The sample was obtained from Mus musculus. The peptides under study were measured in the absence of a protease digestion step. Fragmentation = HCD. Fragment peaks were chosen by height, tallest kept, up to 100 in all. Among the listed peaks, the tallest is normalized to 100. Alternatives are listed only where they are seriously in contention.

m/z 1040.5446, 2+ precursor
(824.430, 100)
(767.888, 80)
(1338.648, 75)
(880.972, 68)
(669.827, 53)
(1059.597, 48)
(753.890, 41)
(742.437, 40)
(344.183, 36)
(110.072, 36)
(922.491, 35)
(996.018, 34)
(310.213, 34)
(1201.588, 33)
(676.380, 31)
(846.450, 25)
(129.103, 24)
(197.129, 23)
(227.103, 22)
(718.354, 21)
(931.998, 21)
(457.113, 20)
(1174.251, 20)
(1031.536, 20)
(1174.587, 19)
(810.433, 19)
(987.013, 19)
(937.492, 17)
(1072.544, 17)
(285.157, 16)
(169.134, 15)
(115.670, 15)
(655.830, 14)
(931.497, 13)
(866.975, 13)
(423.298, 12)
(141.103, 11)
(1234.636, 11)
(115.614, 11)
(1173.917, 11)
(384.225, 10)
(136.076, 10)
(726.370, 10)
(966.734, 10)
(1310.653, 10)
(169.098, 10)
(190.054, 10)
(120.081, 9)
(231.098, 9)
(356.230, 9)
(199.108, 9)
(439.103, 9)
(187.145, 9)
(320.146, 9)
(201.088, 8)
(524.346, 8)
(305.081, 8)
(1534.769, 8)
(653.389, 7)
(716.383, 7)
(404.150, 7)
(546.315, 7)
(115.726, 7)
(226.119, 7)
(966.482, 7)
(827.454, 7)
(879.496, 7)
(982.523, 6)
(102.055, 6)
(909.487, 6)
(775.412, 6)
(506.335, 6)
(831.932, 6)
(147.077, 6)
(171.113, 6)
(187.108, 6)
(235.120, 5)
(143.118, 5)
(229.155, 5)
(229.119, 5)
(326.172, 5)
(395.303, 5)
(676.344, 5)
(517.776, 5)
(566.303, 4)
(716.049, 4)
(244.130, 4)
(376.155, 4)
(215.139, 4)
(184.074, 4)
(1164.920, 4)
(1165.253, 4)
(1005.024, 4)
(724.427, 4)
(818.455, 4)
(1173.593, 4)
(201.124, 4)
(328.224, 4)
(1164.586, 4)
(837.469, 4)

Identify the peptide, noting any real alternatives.
YNELRVAPEEHPVLLTEA (secure, 99%)

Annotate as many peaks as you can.
b_14^2+ 824.430, b_13^2+ 767.888, b_11 1338.648, b_15^2+ 880.972, b_11^2+ 669.827, y_7 742.437, internal LTE 344.183, immonium H 110.072, b_16-H2O^2+ 922.491, b_17^2+ 996.018, internal PVL 310.213, b_10 1201.588, b_7 846.450, internal PV 197.129, internal PE 227.103, b_12^2+ 718.354, b_16^2+ M+1 931.998, precursor-H2O^2+ 1031.536, b_17-H2O^2+ 987.013, b_9 1072.544, internal PV-CO 169.134, b_16^2+ 931.497, internal PVLL 423.298, internal AP-CO 141.103, y_11 1234.636, immonium Y 136.076, a_11 1310.653, internal AP 169.098, internal TE 231.098, internal PE-CO 199.108, internal LT-CO 187.145, y_3 320.146, y_2-H2O 201.088, internal PVLLT 524.346, b_13 1534.769, internal PVLLTE 653.389, y_5 546.315, y_8 879.496, immonium E 102.055, b_6 775.412, internal VA 171.113, internal HP 235.120, internal VA-CO 143.118, internal LTE-H2O 326.172, b_5 676.344, internal LT 215.139, y_7-H2O 724.427, a_7 818.455, a_10 1173.593, internal LLT 328.224, y_15^2+ 837.469

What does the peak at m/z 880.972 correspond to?
The identity of the m/z 880.972 peak is b_15^2+: the first 15 residues (YNELRVAPEEHPVLL), charge 2+.